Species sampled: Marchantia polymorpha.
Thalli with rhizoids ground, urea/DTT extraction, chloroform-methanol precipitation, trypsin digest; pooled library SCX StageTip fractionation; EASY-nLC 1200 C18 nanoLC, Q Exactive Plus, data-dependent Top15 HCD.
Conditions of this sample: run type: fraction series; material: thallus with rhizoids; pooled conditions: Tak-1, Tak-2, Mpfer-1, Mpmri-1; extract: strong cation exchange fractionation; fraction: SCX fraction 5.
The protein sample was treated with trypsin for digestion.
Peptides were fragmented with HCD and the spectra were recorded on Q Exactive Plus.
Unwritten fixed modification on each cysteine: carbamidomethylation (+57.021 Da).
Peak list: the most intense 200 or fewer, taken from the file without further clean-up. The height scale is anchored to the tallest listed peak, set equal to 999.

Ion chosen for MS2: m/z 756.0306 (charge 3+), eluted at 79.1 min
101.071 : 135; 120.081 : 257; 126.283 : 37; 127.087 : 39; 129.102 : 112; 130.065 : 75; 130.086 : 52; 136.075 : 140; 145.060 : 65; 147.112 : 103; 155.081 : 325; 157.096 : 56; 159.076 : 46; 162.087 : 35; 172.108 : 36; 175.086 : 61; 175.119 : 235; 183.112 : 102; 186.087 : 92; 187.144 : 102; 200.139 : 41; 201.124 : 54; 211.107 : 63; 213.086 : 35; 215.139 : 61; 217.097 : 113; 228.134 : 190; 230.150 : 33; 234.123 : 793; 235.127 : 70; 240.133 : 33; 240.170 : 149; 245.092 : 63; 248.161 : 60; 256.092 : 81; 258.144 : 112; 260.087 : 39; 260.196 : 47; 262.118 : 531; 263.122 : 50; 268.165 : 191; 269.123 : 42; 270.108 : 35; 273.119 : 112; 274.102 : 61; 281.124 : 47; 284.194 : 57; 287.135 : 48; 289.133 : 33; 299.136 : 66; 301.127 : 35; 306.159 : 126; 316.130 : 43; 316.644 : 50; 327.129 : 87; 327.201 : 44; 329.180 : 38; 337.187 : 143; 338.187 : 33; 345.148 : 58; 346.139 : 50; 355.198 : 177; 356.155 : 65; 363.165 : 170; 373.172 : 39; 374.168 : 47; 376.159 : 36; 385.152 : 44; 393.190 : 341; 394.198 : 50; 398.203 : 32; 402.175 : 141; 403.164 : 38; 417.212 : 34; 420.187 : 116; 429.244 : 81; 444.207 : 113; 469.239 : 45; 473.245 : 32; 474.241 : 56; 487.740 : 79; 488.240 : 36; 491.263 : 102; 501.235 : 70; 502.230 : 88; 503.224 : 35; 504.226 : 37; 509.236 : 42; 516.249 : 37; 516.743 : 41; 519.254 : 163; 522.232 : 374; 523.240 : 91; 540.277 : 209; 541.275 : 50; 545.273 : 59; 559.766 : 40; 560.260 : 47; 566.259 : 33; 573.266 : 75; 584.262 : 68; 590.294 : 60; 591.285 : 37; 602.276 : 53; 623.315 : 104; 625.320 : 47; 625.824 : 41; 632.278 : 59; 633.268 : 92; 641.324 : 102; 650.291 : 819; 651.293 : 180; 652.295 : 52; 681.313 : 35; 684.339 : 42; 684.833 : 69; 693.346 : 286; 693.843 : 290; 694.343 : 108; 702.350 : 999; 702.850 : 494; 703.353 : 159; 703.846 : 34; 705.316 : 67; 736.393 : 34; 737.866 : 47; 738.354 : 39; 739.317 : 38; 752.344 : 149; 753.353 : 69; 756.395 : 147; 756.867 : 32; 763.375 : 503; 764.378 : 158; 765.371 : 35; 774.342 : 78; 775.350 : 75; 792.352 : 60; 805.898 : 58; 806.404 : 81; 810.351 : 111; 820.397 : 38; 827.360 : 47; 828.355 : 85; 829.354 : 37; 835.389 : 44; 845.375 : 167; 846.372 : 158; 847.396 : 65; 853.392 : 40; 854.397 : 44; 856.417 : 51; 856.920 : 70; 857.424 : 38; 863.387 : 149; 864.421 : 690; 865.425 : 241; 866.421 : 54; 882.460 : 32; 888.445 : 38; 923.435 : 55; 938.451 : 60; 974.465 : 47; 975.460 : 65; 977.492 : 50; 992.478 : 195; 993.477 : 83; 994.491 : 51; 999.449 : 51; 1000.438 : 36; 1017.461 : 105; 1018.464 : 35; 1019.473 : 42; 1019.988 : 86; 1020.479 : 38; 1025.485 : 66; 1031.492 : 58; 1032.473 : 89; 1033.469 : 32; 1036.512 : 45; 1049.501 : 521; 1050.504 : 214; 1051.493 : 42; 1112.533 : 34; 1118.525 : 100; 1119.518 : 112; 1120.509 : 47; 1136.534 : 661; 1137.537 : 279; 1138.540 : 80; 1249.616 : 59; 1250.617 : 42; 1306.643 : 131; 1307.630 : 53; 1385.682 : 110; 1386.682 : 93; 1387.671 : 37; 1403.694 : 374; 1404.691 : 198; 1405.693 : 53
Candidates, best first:
1. NFTGVADSAPGLSGQTIQESMR	very high, 99%
PTMs: none
Elemental formula: C94H152N28O35S
Calculated mass: 2265.0696 Da
Mass error: +0.2 ppm
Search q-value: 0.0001
Organism: Marchantia polymorpha
Neutral mass: 2265.070 Da
Order not fixed by the main ion series: N1-F2
Identified fragments: 101.07 -> imm. Q, 120.08 -> imm. F, 127.09 -> int PG-CO, 129.10 -> int GV-CO, 145.06 -> int SG, 155.08 -> int PG, 157.10 -> int GV, 159.08 -> int TG, 175.12 -> y1, 183.11 -> int LS-H2O, 186.09 -> int GQ, 187.14 -> int TI-CO, 201.12 -> int LS, 215.14 -> int TI, 228.13 -> int GVA, 234.12 -> a2, 235.13 -> a2 isotope, 240.13 -> int TGV-H2O, 245.09 -> b2-NH3, 256.09 -> int ADS-H2O, 258.14 -> int TGV, 262.12 -> b2, 263.12 -> b2 isotope, 268.17 -> int PGL, 269.12 -> int GQT-H2O, 273.12 -> int SGQ, 274.10 -> int ADS, 287.14 -> int GQT, 289.13 -> y2-NH3, 306.16 -> y2, 316.64 -> y5-H2O++, 329.18 -> int TGVA, 346.14 -> b3-NH3, 355.20 -> int PGLS, 363.17 -> b3, 373.17 -> int VADS, 374.17 -> int SGQT, 393.19 -> y3, 402.18 -> b4-H2O, 403.16 -> b4-NH3, 420.19 -> b4, 487.74 -> y8-H2O++, 488.24 -> y8-H2O++ isotope, 491.26 -> a5, 502.23 -> b5-NH3, 504.23 -> y4-H2O, 516.25 -> y9-H2O++, 516.74 -> y9-NH3++, 519.25 -> b5, 522.23 -> y4, 540.28 -> int PGLSGQ, 541.28 -> int PGLSGQ isotope, 559.77 -> y10-H2O++, 560.26 -> y10-NH3++, 573.27 -> b6-NH3, 590.29 -> b6, 632.28 -> y5-H2O, 633.27 -> y5-NH3, 650.29 -> y5, 651.29 -> y5 isotope, 652.30 -> y5 2nd isotope, 693.35 -> y13-H2O++, 693.84 -> y13-NH3++, 694.34 -> y13-NH3++ isotope, 702.35 -> y13++, 702.85 -> y13++ isotope, 703.35 -> y13++ 2nd isotope, 705.32 -> b7, 737.87 -> y14++, 763.38 -> y6, 764.38 -> y6 isotope, 774.34 -> b8-H2O, 775.35 -> b8-H2O isotope, 792.35 -> b8, 835.39 -> a9, 845.38 -> b9-H2O, 846.37 -> b9-H2O isotope, 847.40 -> y7-NH3, 863.39 -> b9, 864.42 -> y7, 865.43 -> y7 isotope, 974.47 -> y8-H2O, 975.46 -> y8-NH3, 992.48 -> y8, 993.48 -> y8 isotope, 999.45 -> b11-H2O, 1000.44 -> b11-NH3, 1017.46 -> b11, 1018.46 -> b11 isotope, 1019.47 -> b11 2nd isotope, 1020.48 -> b11 3rd isotope, 1031.49 -> y9-H2O, 1032.47 -> y9-NH3, 1033.47 -> y9-NH3 isotope, 1049.50 -> y9, 1050.50 -> y9 isotope, 1112.53 -> b12-H2O, 1118.53 -> y10-H2O, 1136.53 -> y10, 1137.54 -> y10 isotope, 1138.54 -> y10 2nd isotope, 1249.62 -> y11, 1250.62 -> y11 isotope, 1306.64 -> y12, 1385.68 -> y13-H2O, 1386.68 -> y13-H2O isotope, 1403.69 -> y13, 1404.69 -> y13 isotope, 1405.69 -> y13 2nd isotope